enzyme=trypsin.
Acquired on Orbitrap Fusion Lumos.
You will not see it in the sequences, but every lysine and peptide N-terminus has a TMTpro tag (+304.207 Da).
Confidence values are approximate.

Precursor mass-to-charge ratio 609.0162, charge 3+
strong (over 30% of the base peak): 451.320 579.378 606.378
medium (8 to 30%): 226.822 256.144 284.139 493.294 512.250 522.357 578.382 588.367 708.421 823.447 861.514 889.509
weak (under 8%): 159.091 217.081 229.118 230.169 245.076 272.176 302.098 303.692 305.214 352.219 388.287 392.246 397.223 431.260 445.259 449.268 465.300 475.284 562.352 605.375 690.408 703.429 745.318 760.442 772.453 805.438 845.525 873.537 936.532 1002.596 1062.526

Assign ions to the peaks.
- y1, 451.320
- y2, 522.357
- y3, 579.378
- y4, 708.421
- y5, 823.447
- y6, 936.532
- b1, 392.246
- b2, 493.294
- b3, 606.378
- b4, 703.429
- b5, 889.509
- b6, 1002.596
- y3-NH3, 562.352
- y4-H2O, 690.408
- y5-H2O, 805.438
- b2-H2O, 475.284
- b3-H2O, 588.367
- a2, 465.300
- a3, 578.382
- a5, 861.514
- int. DE-CO, 217.081
- int. ID, 229.118
- int. DE, 245.076
- int. PW-CO, 256.144
- int. PW, 284.139
- int. DEG, 302.098
- int. LPW, 397.223
- int. PWID, 512.250
- imm(W), 159.091
- whole tag, 305.214

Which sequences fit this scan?
STLPWIDEGAK [very strong]